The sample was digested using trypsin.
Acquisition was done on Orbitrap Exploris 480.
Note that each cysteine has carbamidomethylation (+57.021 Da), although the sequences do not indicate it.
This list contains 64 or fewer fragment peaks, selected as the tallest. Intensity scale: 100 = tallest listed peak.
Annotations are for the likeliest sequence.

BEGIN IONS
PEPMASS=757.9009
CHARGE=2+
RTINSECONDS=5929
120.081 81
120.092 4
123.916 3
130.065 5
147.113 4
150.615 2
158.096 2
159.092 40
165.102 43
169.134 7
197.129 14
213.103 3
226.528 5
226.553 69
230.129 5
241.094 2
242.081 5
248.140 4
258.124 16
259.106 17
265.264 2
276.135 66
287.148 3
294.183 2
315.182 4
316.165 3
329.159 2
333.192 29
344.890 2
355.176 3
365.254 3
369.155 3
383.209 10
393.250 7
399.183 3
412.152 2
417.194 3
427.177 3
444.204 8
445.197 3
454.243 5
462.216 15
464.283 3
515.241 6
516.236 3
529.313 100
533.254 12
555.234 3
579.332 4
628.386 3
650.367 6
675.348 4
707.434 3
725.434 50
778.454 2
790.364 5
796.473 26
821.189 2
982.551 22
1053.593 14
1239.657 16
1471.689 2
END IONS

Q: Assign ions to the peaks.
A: y1 +K at 147.11, y2 +W at 333.19, y4 +PV at 529.31, y5 +V at 628.39, y6 +P at 725.43, y7 +A at 796.47, y8 +W at 982.55, y9 +A at 1053.59, y10 +W at 1239.66, b2 +FQ at 276.14, b3 +W at 462.22, b4 +A at 533.25, b6 +WA at 790.36, y2-18 at 315.18, y2-17 at 316.17, b2-18 at 258.12, b2-17 at 259.11, b3-18 at 444.20, b4-18 at 515.24, a2 at 248.14, int PV-28 at 169.13, int PV at 197.13, int PVP at 294.18, int AWA at 329.16, int WAP at 355.18, int PVW at 383.21, int PVPV at 393.25, int WAPV at 454.24, int PVPVW at 579.33, immonium F at 120.08, immonium W at 159.09

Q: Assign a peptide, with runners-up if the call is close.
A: FQWAWAPVPVWK, 99%

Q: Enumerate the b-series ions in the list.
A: b2, b3, b4 and b6.

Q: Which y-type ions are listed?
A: y1, y2, y4, y5, y6, y7, y8, y9 and y10.